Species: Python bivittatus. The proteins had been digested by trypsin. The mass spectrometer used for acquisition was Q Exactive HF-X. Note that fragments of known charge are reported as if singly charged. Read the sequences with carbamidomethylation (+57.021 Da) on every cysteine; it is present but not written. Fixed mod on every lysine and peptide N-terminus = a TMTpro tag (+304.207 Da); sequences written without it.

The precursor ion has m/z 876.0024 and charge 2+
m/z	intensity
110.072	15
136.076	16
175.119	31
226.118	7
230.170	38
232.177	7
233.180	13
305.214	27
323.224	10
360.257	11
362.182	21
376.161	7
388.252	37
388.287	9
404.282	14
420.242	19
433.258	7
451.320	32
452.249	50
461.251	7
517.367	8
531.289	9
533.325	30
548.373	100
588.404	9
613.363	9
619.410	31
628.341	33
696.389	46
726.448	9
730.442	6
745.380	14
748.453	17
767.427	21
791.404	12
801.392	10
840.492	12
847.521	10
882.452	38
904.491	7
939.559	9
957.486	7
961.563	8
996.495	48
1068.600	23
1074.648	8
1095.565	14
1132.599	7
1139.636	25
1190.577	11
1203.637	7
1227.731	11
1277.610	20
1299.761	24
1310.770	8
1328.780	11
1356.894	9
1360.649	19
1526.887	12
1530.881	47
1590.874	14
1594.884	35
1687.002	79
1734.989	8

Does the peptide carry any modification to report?
Yep: oxidation on M1.

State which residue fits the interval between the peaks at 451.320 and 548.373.
The interval measures 97.053 and matches proline (P), residue mass 97.053.

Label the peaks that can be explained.
tag ion 305.214, y1 451.320, b1 452.249, b2-H2O 531.289, y2 548.373, b3-CH4SO 613.363, y3 619.410, b4-CH4SO 726.448, y4-H2O 730.442, y4 748.453, b5-CH4SO 840.492, y5 847.521, b5 904.491, b6-CH4SO 939.559, y6 961.563, b7-CH4SO 1068.600, y7 1074.648, b7 1132.599, b8-CH4SO 1139.636, b8 1203.637, y9 1299.761

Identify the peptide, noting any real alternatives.
M[Oxidation]PQLNVEAPK (99%)